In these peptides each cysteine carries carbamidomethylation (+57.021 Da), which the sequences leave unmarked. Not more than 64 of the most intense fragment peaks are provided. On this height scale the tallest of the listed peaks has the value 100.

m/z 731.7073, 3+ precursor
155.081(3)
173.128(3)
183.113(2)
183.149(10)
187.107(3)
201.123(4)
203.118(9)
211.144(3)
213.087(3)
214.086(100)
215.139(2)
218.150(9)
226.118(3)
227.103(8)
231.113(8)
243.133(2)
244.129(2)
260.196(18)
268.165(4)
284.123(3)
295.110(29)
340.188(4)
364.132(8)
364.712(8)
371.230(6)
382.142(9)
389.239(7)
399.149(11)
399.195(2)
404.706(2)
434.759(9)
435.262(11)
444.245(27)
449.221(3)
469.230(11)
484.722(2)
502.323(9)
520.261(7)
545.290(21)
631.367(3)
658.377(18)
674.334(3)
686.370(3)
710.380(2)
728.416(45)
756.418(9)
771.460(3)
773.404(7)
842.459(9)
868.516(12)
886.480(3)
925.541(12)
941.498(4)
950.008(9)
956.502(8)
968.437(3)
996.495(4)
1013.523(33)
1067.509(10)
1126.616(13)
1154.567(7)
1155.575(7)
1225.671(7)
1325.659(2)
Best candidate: FM[Oxidation]SLTDKEVLGNNPELEIK (0.99)
Formula: C96H157N23O33S
Theoretical neutral mass: 2192.1035 Da
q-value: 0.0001
Protein match: Histidine kinase/HSP90-like ATPase domain-containing protein (TRIADDRAFT_64388, B3SC78)
Position in protein: 101-119
Residues whose order the peaks leave open: F1-M2, L4-E8, I18-K19
Annotated peaks: b2-CH4SO 231.11, y2 260.20, b2 295.11, internal PEL 340.19, b3-H2O 364.13, y6++ 364.71, y3-H2O 371.23, b3 382.14, y3 389.24, internal LGNN 399.20, internal PELE 469.23, b8++ 484.72, y4 502.32, y5 631.37, y6 728.42, y7 842.46, y17-NH3++ 941.50, y17++ 950.01, y8 956.50, b8 968.44, y9-NH3 996.50, y9 1013.52, b9 1067.51, y10 1126.62, y11 1225.67

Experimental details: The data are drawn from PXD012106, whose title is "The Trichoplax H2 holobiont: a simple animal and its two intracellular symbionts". The sample material stems from Trichoplax sp. H2. The proteins were cleaved with trypsin. The mass spectrometer used was Q Exactive, with HCD as the fragmentation method.